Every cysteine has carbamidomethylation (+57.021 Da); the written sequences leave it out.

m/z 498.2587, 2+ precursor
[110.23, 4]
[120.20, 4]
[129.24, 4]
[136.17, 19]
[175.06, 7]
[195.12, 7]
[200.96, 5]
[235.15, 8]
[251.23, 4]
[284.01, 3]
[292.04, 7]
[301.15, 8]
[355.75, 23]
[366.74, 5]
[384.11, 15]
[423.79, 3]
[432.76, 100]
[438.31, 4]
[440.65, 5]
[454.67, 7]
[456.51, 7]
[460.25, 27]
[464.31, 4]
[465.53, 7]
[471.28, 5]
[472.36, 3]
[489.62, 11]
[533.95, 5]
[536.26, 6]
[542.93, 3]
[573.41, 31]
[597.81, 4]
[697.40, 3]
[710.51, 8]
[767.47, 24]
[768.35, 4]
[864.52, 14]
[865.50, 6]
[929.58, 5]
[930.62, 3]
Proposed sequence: MPGHLGVER (high)
Chemical formula: C42H70N14O12S
Mass error: +1.0 ppm
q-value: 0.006
Source protein: Large ribosomal subunit protein uL3 (rplC, A9W4Q1)
Location: 162-170
Measured neutral mass: 994.503 Da
Peak labels: y(8)^2 at 432.76 | y(5) at 573.41 | y(4) at 460.25 | y(7) at 767.47 | y(6)^2 at 355.75 | y(7)^2 at 384.11 | y(8) at 864.52 | parent-18^2 at 489.62 | y(6) at 710.51 | y(1) at 175.06 | b(5) at 536.26 | y(8) 13C at 865.50 | y(7) 13C at 768.35 | Imm-H at 110.23

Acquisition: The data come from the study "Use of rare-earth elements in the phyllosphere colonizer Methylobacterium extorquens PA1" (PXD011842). The biological source of the sample is Methylorubrum extorquens PA1. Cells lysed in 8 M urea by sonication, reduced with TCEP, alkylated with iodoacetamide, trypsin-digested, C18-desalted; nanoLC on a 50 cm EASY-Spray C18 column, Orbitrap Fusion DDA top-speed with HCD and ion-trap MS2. Sample details: strain: PA1; material: bacterial cells. Digest: trypsin. Fragmentation by HCD; spectra measured on Orbitrap Fusion. MS2 resolution: low (0.5 m/z tolerance).